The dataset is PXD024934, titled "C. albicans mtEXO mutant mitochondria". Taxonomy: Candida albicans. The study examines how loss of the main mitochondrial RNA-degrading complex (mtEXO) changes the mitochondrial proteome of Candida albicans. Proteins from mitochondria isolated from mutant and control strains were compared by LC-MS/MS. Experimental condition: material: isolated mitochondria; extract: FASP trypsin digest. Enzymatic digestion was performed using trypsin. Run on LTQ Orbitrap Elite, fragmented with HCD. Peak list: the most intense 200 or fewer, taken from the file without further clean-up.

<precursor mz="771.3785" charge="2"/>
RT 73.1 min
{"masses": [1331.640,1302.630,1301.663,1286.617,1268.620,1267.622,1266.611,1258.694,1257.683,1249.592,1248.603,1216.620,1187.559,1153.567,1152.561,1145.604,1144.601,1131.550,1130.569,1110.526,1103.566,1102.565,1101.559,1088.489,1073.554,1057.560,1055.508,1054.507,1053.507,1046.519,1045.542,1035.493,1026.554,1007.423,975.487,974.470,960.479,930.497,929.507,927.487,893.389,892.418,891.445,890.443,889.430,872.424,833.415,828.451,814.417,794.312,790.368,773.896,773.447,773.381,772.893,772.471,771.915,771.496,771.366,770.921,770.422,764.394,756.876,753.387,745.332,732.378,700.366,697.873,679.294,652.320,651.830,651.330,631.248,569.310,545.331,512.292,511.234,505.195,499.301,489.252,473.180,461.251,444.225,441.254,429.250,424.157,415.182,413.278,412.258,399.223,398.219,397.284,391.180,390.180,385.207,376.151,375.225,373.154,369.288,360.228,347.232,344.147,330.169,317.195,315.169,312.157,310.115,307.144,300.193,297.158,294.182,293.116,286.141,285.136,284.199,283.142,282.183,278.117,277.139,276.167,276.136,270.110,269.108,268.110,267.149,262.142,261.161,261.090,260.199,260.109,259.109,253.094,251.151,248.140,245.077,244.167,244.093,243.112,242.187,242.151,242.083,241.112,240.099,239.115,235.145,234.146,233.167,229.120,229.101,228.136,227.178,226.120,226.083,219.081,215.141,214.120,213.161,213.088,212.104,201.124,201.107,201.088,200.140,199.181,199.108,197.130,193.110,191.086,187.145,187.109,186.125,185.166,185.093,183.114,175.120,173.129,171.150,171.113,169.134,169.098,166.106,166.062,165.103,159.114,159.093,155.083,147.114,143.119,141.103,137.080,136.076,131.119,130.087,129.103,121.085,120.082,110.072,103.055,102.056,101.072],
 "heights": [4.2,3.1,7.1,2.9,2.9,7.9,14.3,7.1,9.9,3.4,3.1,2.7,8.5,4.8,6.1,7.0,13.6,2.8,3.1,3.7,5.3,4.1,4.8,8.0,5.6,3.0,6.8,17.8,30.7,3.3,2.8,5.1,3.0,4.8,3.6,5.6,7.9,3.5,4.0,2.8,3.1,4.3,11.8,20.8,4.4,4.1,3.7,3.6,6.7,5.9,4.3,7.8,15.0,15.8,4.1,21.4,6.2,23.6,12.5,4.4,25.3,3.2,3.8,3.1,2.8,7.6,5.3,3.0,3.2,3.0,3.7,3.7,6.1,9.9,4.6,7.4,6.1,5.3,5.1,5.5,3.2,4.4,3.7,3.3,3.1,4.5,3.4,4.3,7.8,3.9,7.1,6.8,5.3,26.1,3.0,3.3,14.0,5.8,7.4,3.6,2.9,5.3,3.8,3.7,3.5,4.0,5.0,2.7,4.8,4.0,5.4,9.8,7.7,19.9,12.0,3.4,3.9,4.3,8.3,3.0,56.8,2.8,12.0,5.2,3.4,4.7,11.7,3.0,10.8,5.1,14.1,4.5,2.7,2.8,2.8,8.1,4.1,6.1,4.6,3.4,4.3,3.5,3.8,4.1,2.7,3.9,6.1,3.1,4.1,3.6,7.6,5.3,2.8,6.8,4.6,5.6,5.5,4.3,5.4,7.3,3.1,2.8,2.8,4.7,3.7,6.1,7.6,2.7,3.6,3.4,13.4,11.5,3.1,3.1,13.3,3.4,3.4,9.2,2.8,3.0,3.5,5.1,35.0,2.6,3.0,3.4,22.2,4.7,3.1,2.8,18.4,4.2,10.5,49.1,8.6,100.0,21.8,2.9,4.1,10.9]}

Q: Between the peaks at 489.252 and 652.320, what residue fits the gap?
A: A difference of 163.068 is observed; it matches tyrosine (Y), residue mass 163.063.

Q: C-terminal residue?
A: Lysine, i.e. K.

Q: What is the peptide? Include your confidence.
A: FQNVYGTYGHDLK
Assignment confidence: 0.99

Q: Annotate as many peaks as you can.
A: imm(F) (120.082), b2 (276.136), y1-H2O (129.103), y9 (1053.507), b3 (390.180), y1 (147.114), imm(H) (110.072), y8 (890.443), imm(Y) (136.076), y9 M+1 (1054.507), y11 (1266.611), b2-NH3 (259.109), y3 (375.225), int NV-CO (186.125), y8 M+1 (891.445), imm(Q) (101.072), y2 (260.199), y1-NH3 (130.087), y5 (569.310), imm(F) M+1 (121.085), b2 M+1 (277.139), y11 M+1 (1267.622), y6 (732.378), y4 (512.292), int DL-CO (201.124), y9 M+2 (1055.508), int QN (243.112), y10 (1152.561), b3-NH3 (373.154), int NV (214.120), b4 (489.252), b3 M+1 (391.180), y9-H2O (1035.493), int GHD (310.115), y10 M+1 (1153.567), y2-H2O (242.187), int HD (253.094), a4 (461.251), y8-H2O (872.424), y7 (833.415), y11-NH3 (1249.592), int YGHD (473.180), int DL (229.120), y11-H2O (1248.603), b5 (652.320), y11 M+2 (1268.620), a2 (248.140), imm(Y) M+1 (137.080)

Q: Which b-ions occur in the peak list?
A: b2, b3, b4 and b5.

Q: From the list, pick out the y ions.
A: y1, y2, y3, y4, y5, y6, y7, y8, y9, y10 and y11.